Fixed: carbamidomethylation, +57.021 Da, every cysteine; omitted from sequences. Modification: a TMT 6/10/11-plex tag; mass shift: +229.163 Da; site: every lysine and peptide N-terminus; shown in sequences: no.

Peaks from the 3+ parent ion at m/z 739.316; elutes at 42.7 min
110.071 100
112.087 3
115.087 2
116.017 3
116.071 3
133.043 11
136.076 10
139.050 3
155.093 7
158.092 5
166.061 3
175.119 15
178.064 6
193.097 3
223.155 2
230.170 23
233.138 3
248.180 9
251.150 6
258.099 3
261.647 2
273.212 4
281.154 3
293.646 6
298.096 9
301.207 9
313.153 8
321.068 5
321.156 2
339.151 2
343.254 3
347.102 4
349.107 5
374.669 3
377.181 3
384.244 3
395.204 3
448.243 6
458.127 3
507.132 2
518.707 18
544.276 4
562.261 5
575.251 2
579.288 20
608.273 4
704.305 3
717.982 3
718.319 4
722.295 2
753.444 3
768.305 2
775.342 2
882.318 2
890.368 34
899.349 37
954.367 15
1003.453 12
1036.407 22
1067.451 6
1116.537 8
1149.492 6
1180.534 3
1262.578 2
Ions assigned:
110.071: immonium H
112.087: immonium R-NH3
133.043: immonium C(cam)
136.076: immonium Y
158.092: y1-NH3
175.119: y1
223.155: int(LH-CO)
230.170: tag ion
251.150: int(LH)
273.212: a1
298.096: int(HC)
301.207: b1
321.068: int(CC)
321.156: y2-NH3
347.102: int(CAD)
384.244: b2-CH4SO
395.204: y3
448.243: b2
458.127: int(HCC)
507.132: int(CCAD)
518.707: y8 2+
544.276: b3-CH4SO
562.261: y5-NH3
575.251: y9 2+
579.288: y5
608.273: b3
704.305: b4-CH4SO
717.982: precursor-CH4SO 3+
718.319: precursor-CH4SO 3+ isotope
722.295: y6-NH3
768.305: b4
775.342: b5-CH4SO
882.318: y7-NH3
890.368: b6-CH4SO
899.349: y7
954.367: b6
1003.453: b7-CH4SO
1036.407: y8
1067.451: b7
1116.537: b8-CH4SO
1149.492: y9
1180.534: b8
1262.578: y10
Match: AM(ox)CCADLLHCCPSGYR
Probability correct: 0.99
Close rivals: -
PTMs: oxidation on M2
Formula: C86[13C]4H143N26[15N]O28S5
Explained intensity: 84%
Observed mass: 2214.926 Da
Specificity: one end was not made by the enzyme

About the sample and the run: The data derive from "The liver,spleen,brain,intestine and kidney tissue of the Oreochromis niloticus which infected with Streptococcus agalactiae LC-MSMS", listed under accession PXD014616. organism=Oreochromis niloticus niloticus. Enzyme used for proteolysis: trypsin. Instrument used: Q Exactive. Fragmentation used: HCD.